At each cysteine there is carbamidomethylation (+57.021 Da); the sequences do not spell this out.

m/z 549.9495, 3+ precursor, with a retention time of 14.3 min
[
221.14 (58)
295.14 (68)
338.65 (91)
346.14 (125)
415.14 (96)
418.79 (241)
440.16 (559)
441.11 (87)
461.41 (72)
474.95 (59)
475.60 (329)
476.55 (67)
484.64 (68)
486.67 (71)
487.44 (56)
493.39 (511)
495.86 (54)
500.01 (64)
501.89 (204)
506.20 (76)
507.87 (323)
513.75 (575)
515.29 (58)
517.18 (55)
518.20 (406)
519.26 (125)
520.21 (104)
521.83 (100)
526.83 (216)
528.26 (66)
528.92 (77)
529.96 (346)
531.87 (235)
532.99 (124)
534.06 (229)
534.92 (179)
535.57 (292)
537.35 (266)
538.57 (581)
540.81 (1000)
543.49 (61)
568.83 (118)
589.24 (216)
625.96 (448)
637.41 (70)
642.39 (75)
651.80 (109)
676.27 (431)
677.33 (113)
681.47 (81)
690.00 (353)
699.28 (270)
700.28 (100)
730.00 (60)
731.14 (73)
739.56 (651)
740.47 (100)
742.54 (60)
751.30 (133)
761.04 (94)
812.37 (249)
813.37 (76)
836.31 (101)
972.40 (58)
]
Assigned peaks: {"739.56": "y14^2", "493.39": "y14^3", "625.96": "y12^2", "676.27": "y7", "518.20": "y5", "690.00": "y13^2", "529.96": "b10^2", "475.60": "y9^2", "699.28": "b7", "812.37": "b8", "418.79": "y8^2", "589.24": "y6", "751.30": "b15^2", "519.26": "y5 13C", "346.14": "y3", "677.33": "y7 13C", "651.80": "b13^2", "836.31": "y8", "700.28": "b7 13C", "338.65": "y7^2", "813.37": "b8 13C", "486.67": "b9^2", "295.14": "y6^2", "972.40": "b9"}
Best match: AVVKDGELCSAGDKAK, probability 0.99
Mods: only the fixed ones | Formula: C68H118N20O25S | Precursor error: -1.9 ppm | Share of listed intensity explained: 45% | Order not shown by the fragments: A1-V2, D5-E7, G12-D13, K14-A15

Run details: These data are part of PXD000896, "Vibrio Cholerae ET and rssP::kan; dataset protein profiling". The sample originates from Vibrio cholerae. The study asks how the rhomboid-like protease rhombosortase (RssP) affects the release of GlyGly-CTERM proteins such as the serine protease VesB by Vibrio cholerae. Culture supernatants of wild type and an rssP::kan insertion mutant grown in LB were pooled from three experiments, separated by SDS-PAGE into ten gel segments and compared by spectral counting. Conditions of this sample: strain: N16961 (El Tor O1); material: culture supernatant; genotype: wild type; medium: LB broth; fraction: gel segment 10. Peptides were generated by digestion with trypsin. The data come from LTQ Orbitrap Velos. Expect fragment mass errors of up to 0.5 m/z.